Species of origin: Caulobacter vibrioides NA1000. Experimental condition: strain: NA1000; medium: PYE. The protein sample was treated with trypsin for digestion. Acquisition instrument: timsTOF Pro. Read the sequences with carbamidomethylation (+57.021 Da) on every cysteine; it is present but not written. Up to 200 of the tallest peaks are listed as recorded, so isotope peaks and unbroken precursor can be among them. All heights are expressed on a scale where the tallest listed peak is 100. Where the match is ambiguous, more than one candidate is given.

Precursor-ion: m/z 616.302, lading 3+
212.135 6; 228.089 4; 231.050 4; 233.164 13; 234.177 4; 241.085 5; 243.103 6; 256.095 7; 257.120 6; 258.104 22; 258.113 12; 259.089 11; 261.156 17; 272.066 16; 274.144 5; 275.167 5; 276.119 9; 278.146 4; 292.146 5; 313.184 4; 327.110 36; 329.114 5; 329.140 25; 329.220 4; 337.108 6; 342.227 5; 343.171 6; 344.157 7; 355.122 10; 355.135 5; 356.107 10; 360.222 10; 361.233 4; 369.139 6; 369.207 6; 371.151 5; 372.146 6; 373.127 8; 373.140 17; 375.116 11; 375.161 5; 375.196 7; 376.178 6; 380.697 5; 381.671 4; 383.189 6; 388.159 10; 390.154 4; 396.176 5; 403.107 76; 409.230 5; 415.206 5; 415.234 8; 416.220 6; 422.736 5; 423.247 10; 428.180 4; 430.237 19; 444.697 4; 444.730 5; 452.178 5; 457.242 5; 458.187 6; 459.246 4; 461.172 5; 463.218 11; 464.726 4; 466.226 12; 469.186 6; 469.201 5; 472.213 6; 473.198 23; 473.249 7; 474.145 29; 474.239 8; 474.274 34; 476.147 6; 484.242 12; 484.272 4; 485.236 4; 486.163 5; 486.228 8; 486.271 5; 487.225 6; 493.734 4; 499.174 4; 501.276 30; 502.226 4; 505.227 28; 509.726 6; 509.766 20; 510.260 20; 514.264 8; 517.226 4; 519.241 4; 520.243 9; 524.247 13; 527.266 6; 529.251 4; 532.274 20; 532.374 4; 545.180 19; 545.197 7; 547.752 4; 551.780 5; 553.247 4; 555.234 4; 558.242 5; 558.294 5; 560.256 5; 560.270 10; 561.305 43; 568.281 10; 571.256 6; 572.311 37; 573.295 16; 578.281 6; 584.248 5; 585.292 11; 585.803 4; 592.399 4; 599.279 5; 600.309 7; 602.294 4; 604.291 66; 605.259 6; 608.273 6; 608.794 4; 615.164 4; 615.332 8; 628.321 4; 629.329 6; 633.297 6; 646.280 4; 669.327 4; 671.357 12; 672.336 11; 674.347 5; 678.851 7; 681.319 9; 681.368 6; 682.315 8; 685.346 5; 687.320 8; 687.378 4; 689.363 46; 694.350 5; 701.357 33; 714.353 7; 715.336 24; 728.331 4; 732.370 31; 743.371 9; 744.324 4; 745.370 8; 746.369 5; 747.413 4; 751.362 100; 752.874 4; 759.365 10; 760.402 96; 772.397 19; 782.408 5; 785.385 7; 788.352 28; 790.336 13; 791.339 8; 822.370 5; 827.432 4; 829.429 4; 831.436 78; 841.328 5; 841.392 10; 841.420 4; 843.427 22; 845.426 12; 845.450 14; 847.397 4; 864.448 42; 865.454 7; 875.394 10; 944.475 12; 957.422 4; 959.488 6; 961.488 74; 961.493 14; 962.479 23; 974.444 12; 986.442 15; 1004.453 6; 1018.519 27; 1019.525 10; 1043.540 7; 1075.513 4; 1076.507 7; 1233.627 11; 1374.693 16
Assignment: GSAQEPGYLTAAQ[Deamidated]AASAPR (90%)
PTMs: deamidation on Q13 | Elemental formula: C78H123N23O29 | Calculated monoisotopic mass: 1845.8857 Da | Cleavages seen: 11 of 18 | Protein's organism: Caulobacter vibrioides | Observed mass: 1845.884 Da
Annotation:
- 430.237: y4
- 501.276: y5
- 572.311: y6
- 701.357: y7
- 772.397: y8
- 843.427: y9
- 944.475: y10
- 1374.693: y14
- 568.281: y17+++
- 344.157: b4
- 473.198: b5
- 790.336: b8
- 1004.453: b10
- 1075.513: b11
- 484.242: y5-NH3
- 278.146: y6-NH3++
- 602.294: y12-NH3++
- 678.851: y14-H2O++
- 743.371: y15-H2O++
- 986.442: b10-H2O
- 791.339: b8 isotope